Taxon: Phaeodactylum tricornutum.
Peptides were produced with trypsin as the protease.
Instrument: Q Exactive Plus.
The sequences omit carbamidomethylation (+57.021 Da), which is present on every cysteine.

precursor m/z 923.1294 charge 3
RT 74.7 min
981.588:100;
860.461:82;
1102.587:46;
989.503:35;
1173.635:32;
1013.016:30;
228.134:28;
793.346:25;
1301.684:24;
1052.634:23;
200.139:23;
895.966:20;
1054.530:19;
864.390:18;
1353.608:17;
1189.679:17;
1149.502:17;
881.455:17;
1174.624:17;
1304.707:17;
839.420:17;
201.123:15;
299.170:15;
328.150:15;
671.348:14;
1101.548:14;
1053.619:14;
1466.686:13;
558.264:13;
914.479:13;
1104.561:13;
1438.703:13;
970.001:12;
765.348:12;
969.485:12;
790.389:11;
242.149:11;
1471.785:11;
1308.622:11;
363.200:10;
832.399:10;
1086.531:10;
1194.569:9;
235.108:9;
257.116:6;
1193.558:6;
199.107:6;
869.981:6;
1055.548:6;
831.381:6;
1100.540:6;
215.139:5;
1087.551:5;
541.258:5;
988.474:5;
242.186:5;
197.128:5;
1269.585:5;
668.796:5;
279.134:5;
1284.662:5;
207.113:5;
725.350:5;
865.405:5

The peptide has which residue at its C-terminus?
Arginine, written R.

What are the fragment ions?
299.170 [int GLQ], 328.150 [int EPT], 363.200 [y3+], 558.264 [b5+], 668.796 [b12-NH3++], 671.348 [b6+], 831.381 [b7+], 860.461 [y7+], 989.503 [y8+], 1102.587 [y9+], 1149.502 [b10+], 1173.635 [y10+], 1194.569 [b21-NH3++], 1284.662 [y11-NH3+], 1301.684 [y11+], 1353.608 [b12+], 1466.686 [b13+], 1471.785 [y13+]

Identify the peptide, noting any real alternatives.
TRGNEICFGNFGLQALEPTWITSR, 0.99

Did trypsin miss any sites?
1, on the C-terminal side of R2.

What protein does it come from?
Large ribosomal subunit protein uL16c (rpl16, A0T0I6), residues 22 to 45.

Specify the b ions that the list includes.
b5, b6, b7, b10, b12 and b13.

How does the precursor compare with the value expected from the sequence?
The deviation from the calculated m/z of 923.1255 is +4.2 ppm.